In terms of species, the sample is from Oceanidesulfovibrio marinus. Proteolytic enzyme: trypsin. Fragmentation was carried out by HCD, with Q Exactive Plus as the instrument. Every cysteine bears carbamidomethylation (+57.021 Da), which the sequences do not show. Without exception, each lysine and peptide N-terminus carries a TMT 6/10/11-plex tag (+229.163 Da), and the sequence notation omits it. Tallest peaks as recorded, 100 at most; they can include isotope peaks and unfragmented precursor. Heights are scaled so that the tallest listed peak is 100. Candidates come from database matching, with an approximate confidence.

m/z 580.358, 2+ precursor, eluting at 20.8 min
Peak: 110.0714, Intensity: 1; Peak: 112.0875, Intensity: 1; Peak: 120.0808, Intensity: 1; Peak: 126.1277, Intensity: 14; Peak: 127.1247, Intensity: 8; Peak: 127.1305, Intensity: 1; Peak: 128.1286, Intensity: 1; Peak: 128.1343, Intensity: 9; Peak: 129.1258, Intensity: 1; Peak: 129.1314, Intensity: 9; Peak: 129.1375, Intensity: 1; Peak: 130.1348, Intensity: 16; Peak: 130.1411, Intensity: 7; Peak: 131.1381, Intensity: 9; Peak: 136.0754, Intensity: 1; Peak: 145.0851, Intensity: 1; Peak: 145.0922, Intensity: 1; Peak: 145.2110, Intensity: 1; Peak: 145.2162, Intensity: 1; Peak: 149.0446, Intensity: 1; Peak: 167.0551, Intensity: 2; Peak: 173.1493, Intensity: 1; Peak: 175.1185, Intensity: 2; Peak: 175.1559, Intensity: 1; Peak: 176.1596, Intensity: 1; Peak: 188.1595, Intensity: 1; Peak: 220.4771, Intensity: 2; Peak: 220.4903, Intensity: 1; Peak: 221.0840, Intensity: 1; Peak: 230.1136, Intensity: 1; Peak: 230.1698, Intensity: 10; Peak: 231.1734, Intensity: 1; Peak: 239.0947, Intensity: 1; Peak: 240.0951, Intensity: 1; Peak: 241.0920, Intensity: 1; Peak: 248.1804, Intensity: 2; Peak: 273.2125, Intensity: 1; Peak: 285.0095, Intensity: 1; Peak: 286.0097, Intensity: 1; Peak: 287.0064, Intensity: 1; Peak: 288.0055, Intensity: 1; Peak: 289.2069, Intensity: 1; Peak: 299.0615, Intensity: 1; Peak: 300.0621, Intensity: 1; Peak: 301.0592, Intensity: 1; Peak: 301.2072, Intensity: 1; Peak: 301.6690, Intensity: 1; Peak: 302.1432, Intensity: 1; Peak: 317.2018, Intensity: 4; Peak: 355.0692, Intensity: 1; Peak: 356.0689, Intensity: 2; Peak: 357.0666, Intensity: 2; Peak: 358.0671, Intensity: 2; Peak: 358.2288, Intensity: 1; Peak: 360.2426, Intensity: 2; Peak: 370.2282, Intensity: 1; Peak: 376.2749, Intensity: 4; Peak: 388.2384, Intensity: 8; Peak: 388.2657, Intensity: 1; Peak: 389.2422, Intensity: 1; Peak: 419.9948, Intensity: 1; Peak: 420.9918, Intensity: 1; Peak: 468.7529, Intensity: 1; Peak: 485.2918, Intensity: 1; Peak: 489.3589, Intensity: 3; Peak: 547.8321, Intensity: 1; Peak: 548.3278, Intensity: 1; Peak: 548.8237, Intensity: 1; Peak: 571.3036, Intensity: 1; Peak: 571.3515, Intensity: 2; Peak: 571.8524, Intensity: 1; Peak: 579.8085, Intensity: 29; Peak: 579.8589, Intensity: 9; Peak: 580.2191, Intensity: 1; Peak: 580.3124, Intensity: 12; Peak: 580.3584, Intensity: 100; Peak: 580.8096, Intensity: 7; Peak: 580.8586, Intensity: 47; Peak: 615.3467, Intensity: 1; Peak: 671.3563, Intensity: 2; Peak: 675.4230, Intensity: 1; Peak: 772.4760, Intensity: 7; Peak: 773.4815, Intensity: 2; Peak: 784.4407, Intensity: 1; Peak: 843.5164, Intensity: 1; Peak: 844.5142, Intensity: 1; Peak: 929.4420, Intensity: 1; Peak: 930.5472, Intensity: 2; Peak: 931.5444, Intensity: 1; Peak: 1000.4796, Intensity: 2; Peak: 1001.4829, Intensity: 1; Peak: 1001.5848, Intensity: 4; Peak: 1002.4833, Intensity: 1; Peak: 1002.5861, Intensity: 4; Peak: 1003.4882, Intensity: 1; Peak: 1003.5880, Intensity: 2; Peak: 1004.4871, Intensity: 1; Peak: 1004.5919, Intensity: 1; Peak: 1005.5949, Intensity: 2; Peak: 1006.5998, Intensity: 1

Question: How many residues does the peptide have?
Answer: It contains 7 residues.

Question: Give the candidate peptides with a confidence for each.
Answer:
  SAPGELK (prob. 95%)

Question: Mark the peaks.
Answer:
ion	m/z
y1	376.2749
y2	489.3589
y4	675.4230
y5	772.4760
y6	843.5164
b1	317.2018
b2	388.2384
b3	485.2918
b5	671.3563
b6	784.4407
b2-H2O	370.2282
a1	289.2069
a2	360.2426
precursor-H2O++	571.3515
precursor++	580.3584
cleaved tag	230.1698
tag reporter	126.1277
tag reporter	127.1247
tag reporter	127.1305
tag reporter	128.1286
tag reporter	128.1343
tag reporter	129.1258
tag reporter	129.1314
tag reporter	129.1375
tag reporter	130.1348
tag reporter	130.1411
tag reporter	131.1381
cleaved tag iso1	231.1734
b2 iso1	389.2422
precursor-H2O++ iso1	571.8524
precursor++ iso1	580.8586
y5 iso1	773.4815
y6 iso1	844.5142